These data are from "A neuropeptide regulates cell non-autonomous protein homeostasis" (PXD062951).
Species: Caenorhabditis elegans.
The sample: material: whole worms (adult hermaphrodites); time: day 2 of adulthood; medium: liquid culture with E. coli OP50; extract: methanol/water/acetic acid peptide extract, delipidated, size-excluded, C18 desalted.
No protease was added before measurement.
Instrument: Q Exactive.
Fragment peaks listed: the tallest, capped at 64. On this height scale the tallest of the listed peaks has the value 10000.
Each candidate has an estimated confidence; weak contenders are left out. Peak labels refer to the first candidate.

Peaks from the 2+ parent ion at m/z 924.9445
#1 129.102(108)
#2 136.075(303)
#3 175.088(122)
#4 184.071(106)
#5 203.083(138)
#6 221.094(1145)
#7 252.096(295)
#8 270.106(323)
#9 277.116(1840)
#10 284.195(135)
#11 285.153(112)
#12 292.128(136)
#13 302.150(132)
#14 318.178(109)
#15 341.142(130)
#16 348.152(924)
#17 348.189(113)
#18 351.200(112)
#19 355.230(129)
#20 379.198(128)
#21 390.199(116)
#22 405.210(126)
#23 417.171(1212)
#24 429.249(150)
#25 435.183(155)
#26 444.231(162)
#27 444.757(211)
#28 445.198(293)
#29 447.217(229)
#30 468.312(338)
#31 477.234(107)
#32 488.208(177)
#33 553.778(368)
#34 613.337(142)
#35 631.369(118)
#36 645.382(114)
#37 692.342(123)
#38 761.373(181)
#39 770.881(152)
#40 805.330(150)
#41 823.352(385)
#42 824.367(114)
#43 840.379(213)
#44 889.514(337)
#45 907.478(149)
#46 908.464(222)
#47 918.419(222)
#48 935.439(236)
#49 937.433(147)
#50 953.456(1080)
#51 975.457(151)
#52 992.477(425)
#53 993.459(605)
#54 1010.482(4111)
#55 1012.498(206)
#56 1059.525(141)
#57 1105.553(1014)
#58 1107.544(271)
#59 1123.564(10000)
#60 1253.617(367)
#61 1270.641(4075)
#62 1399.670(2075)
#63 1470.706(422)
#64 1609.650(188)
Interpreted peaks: 203.083 is y_2-H2O; 221.094 is y_2; 277.116 is internal-FE; 284.195 is internal-LGI; 285.153 is internal-AVN; 292.128 is y_3; 318.178 is internal-GIF; 348.152 is internal-FEA; 379.198 is b_4-NH3; 390.199 is internal-IFE; 435.183 is internal-FEAS; 447.217 is internal-GIFE; 823.352 is b_8-NH3; 840.379 is b_8; 935.439 is b_9-H2O; 953.456 is b_9; 992.477 is b_10-H2O; 993.459 is b_10-NH3; 1010.482 is b_10; 1105.553 is b_11-H2O; 1123.564 is b_11; 1253.617 is b_12-NH3; 1270.641 is b_12; 1399.670 is b_13; 1470.706 is b_14
ID: QPAVNDNTLGIFEASAMA [99%]
PTMs: none
Calculated monoisotopic mass: 1847.8724 Da
Precursor mass error: +1.1 ppm
Explained intensity: 79%
Protein: FMRFamide-like neuropeptides 2 (flp-2, G5EFN6)
Position in protein: 55-72
Taxon: Caenorhabditis elegans
Measured neutral mass: 1847.874 Da